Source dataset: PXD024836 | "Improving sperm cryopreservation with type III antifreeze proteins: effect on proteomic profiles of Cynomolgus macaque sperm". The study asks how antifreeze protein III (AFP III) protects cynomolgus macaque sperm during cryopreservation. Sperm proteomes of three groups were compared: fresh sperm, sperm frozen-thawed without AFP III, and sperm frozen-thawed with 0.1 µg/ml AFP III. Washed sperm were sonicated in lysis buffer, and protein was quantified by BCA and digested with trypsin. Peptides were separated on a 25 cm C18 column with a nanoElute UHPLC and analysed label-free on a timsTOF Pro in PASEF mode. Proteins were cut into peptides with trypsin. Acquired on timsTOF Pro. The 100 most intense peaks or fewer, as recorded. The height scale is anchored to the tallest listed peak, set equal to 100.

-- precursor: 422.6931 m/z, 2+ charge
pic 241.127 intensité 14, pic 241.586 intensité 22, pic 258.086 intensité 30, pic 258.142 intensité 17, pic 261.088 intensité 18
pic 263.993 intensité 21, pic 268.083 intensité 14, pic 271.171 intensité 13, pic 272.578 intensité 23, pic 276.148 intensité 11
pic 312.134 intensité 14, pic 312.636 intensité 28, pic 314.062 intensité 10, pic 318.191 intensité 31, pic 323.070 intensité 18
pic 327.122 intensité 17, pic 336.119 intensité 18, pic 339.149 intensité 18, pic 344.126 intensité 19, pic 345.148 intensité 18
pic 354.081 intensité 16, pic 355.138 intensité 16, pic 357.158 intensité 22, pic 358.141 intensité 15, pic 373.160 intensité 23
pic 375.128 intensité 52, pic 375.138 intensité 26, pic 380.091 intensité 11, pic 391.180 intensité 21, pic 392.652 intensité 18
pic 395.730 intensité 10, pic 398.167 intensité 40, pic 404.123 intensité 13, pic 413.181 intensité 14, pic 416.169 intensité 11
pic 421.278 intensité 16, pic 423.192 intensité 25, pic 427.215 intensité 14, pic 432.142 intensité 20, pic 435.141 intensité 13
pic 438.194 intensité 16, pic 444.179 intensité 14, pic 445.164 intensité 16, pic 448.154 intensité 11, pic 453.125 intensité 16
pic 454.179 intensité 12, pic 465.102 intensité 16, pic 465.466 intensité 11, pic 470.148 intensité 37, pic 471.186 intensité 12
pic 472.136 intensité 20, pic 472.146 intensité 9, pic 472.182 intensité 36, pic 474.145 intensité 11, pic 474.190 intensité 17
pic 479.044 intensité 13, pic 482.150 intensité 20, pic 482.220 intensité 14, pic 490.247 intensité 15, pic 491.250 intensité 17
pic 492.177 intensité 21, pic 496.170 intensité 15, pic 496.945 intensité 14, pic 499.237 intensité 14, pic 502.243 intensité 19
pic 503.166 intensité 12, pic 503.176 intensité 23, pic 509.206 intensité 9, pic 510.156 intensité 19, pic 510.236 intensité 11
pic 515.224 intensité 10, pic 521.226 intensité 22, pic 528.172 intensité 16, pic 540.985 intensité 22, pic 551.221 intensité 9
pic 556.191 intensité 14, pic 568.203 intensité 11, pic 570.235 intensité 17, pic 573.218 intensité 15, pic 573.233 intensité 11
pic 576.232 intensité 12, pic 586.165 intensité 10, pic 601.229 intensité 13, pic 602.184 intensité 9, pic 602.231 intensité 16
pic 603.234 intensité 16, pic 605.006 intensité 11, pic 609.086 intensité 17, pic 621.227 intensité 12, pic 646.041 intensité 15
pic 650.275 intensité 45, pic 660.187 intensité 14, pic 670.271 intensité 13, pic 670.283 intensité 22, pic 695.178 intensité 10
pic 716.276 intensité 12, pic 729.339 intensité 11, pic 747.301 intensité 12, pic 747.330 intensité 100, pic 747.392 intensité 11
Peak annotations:
* 258.142 = y2-H2O
* 276.148 = y2
* 355.138 = b3
* 391.180 = y3
* 490.247 = y4
* 551.221 = b5-H2O
* 650.275 = y5
* 747.330 = y6
Peptide: PPC(cam)VDEK, 0.55